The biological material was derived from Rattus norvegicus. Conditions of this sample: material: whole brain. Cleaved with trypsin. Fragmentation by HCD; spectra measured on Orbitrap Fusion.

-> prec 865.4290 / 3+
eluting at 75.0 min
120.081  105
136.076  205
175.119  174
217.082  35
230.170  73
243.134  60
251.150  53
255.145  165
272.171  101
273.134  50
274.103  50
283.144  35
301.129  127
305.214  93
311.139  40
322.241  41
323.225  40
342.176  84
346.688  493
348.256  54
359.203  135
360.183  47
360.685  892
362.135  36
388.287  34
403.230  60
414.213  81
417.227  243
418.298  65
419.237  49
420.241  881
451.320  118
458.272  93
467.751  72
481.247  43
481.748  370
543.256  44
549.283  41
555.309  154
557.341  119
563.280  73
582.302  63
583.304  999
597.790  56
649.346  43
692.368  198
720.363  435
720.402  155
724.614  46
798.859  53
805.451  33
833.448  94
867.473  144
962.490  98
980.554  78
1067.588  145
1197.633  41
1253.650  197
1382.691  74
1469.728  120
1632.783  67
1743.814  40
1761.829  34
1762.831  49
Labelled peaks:
y1 +R 175.119
y2 +P 272.171
y3 +S 359.203
y4 +V 458.272
y5 +V 557.341
y6 +Y 720.402
y7 +F 867.473
y8 +L 980.554
y9 +S 1067.588
y11 +GE 1253.650
y12 +E 1382.691
y13 +S 1469.728
y14 +Y 1632.783
y15 +E 1761.829
b1 +[TMTpro]-D 420.241
b2 +Y 583.304
b3 +H 720.363
b3^2 360.685
b4 +L 833.448
b4^2 417.227
b5 +E 962.490
b5^2 481.748
b6^2 +Y 563.280
y2-NH3 255.145
y3-NH3 342.176
y15-H2O 1743.814
b7-H2O^2 597.790
b11-H2O^2 798.859
a2 555.309
a3 692.368
a4 805.451
int. SE 217.082
int. LE 243.134
int. HL 251.150
int. YH-CO 273.134
int. SEG 274.103
int. FY-CO 283.144
int. YH 301.129
int. FY 311.139
int. YHL 414.213
int. YHLE 543.256
F immonium 120.081
Y immonium 136.076
intact tag 305.214
y15+i 1762.831
Sequence: [TMTpro]-DYHLEYSEGESLFYVVSPR
Probability correct: 0.99
Next best: none
Calculated mass: 2593.2661 Da
Error: -0.4 ppm
Bonds covered: 17 of 18
Measured neutral mass: 2593.265 Da